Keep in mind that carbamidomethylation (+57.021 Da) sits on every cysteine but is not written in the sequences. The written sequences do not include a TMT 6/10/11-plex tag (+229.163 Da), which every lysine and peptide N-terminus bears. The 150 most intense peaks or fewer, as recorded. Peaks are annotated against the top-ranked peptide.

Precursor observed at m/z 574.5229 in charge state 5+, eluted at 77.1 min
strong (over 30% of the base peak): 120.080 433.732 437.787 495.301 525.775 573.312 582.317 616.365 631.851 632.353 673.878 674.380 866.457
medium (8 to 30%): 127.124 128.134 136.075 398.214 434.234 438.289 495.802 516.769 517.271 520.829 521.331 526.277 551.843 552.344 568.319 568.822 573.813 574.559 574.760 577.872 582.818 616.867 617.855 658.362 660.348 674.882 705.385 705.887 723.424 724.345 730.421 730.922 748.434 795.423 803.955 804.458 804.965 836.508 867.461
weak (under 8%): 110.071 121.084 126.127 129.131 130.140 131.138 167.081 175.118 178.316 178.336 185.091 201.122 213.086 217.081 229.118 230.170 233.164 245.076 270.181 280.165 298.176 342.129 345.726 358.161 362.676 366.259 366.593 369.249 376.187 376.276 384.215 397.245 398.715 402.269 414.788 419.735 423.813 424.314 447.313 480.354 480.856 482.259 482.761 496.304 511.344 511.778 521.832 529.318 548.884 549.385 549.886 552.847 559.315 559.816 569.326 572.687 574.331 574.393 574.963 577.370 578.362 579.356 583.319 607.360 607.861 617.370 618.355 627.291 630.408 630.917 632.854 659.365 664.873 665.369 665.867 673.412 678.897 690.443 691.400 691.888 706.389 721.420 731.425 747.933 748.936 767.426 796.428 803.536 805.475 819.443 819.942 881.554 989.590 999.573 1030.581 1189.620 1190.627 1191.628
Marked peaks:
- immonium H, 110.071
- immonium F, 120.080
- immonium F iso1, 121.084
- reporter ion, 126.127
- reporter ion, 127.124
- reporter ion, 128.134
- reporter ion, 129.131
- reporter ion, 130.140
- reporter ion, 131.138
- internal-PS-H2O, 167.081
- y(1)+, 175.118
- internal-PS, 185.091
- internal-SI, 201.122
- internal-DE-CO, 217.081
- internal-ID, 229.118
- intact tag, 230.170
- internal-DE, 245.076
- internal-PSI-H2O, 280.165
- internal-PSI, 298.176
- y(4)++, 345.726
- internal-IDE, 358.161
- internal-FID, 376.187
- internal-PSIV, 397.245
- b(5)++, 398.214
- b(5)++ iso1, 398.715
- y(5)++, 402.269
- b(6)++, 433.732
- b(6)++ iso1, 434.234
- y(6)++, 437.787
- y(6)++ iso1, 438.289
- b(7)++, 482.259
- b(7)++ iso1, 482.761
- y(7)++, 495.301
- y(7)++ iso1, 495.802
- y(7)++ iso2, 496.304
- b(8)-H2O++, 516.769
- b(8)-H2O++ iso1, 517.271
- b(8)++, 525.775
- b(8)++ iso1, 526.277
- b(3)+, 529.318
- y(8)++, 551.843
- y(8)++ iso1, 552.344
- y(8)++ iso2, 552.847
- b(9)++, 582.317
- b(9)++ iso1, 582.818
- b(9)++ iso2, 583.319
- y(9)-H2O++, 607.360
- y(9)-H2O++ iso1, 607.861
- y(9)++, 616.365
- y(9)++ iso1, 616.867
- y(9)++ iso2, 617.370
- b(10)++, 631.851
- b(10)++ iso1, 632.353
- b(10)++ iso2, 632.854
- b(4)+, 658.362
- b(4)+ iso1, 659.365
- y(10)-H2O++, 664.873
- y(10)-H2O++ iso1, 665.369
- y(10)-H2O++ iso2, 665.867
- y(10)++, 673.878
- y(10)++ iso1, 674.380
- y(10)++ iso2, 674.882
- y(4)+, 690.443
- b(11)++, 705.385
- b(11)++ iso1, 705.887
- b(11)++ iso2, 706.389
- y(11)-H2O++, 721.420
- y(11)++, 730.421
- y(11)++ iso1, 730.922
- y(11)++ iso2, 731.425
- a(5)+, 767.426
- b(5)+, 795.423
- b(5)+ iso1, 796.428
- y(5)+, 803.536
- y(12)++, 803.955
- y(12)++ iso1, 804.458
- y(12)++ iso2, 804.965
- b(13)++, 819.443
- b(13)++ iso1, 819.942
- b(6)+, 866.457
- b(6)+ iso1, 867.461
- y(7)+, 989.590
Peptide call: VAEEHAPSIVFIDEIDAIGTKR (99%)
PTMs: only the fixed ones; Precursor error: -0.6 ppm; Intensity explained: 70%; Bond coverage: 17 of 21; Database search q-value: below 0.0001
Likely co-fragmented peptide: APLPDLYPFGTM[+15.9949]R, charge 3, m/z 574.97; its peaks: b(3)+ 511.344, y(5)+ 627.291, b(5)+ 723.424, y(6)+ 724.345, b(6)+ 836.508, b(7)+ 999.573

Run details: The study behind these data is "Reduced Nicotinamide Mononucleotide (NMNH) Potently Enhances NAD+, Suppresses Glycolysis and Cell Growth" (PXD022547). Sample source (organism): Homo sapiens. Protein digestion was performed with trypsin. Setup: Orbitrap Fusion Lumos, HCD.